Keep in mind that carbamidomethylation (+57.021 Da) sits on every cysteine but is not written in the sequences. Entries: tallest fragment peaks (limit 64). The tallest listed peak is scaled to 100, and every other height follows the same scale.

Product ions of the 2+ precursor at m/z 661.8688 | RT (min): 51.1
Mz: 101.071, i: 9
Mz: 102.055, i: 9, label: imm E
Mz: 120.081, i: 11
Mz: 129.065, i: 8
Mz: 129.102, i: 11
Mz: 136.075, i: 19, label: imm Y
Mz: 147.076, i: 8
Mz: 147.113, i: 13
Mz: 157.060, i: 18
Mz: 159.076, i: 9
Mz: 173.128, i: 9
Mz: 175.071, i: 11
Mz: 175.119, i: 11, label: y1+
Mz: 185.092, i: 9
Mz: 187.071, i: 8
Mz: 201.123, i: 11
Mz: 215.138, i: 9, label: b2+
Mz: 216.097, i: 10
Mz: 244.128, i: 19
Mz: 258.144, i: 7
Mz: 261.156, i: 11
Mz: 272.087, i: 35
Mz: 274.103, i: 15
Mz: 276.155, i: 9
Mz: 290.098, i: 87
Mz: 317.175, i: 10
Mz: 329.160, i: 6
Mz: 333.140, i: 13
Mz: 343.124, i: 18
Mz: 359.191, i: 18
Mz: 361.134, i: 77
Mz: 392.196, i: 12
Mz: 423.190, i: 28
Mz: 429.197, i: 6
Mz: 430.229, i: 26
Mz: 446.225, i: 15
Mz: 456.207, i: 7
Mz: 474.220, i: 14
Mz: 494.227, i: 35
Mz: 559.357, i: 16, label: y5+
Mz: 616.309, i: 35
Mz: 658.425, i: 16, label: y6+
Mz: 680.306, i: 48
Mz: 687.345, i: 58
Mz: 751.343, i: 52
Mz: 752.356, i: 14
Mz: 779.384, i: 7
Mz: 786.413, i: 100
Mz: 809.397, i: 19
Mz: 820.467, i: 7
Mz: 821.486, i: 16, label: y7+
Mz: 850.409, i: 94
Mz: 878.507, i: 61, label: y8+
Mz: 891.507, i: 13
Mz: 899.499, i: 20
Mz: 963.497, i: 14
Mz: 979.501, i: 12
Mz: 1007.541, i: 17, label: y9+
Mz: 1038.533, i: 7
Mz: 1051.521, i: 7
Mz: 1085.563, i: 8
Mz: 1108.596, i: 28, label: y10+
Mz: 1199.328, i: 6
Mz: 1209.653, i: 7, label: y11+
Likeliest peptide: ITTEGYVVTLAR
Estimated confidence: very likely
Modifications: none
Calculated mass: 1321.7242 Da
Error: -0.8 ppm
Backbone bonds with an ion: 8 of 11
Protein: Putative trim56 protein (A0A3Q0KG24)
Taxon: Schistosoma mansoni
Measured neutral mass: 1321.723 Da
Order not fixed by the main ion series: V8-A11
Probably co-isolated: SSDAIVAWAM[+15.9949]EK (2+), giving y1+ (147.113), b2+ (175.071), y2+ (276.155), b3+ (290.098), b4+ (361.134), y3+ (423.190), b5+ (474.220), y4+ (494.227), y5+ (680.306), y6+ (751.343), y7+ (850.409), y8+ (963.497)

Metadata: The origin of the sample is Schistosoma mansoni. The sample: material: esophageal fragment of adult worm; time: adult, 45 days after mouse infection. Proteins were subjected to digestion with trypsin. Spectrometer: Q Exactive HF.